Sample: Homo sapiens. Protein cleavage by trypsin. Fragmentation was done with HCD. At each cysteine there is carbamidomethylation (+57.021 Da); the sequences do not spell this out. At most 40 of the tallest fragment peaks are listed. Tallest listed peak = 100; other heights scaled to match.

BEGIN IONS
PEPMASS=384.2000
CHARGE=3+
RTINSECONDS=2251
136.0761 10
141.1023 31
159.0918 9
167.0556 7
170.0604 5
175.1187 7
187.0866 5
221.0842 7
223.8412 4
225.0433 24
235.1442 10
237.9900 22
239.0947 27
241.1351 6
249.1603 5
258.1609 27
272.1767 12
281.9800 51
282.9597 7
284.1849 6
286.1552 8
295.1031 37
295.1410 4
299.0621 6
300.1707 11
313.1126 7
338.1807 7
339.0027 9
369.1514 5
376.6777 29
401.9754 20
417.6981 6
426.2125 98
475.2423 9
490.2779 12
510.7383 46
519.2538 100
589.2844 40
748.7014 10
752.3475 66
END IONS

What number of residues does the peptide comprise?
It contains 8 residues.

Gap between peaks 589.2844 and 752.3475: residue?
A gap of 163.0631 fits tyrosine (Y), residue mass 163.0633.

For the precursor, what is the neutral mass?
The value is 1149.578 Da, the product of (m/z − 1.00728) and 3.

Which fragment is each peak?
175.1187 y1, 338.1807 y2, 475.2423 y3, 589.2844 y4, 752.3475 y5, 376.6777 y5(2+), 426.2125 y6(2+), 519.2538 y7(2+), 300.1707 b2, 417.6981 y6-17(2+), 510.7383 y7-17(2+), 272.1767 a2, 258.1609 int WV-28, 286.1552 int WV, 136.0761 Imm-Y, 159.0918 Imm-W

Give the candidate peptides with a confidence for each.
- IWVYNHYR (prob. 99%)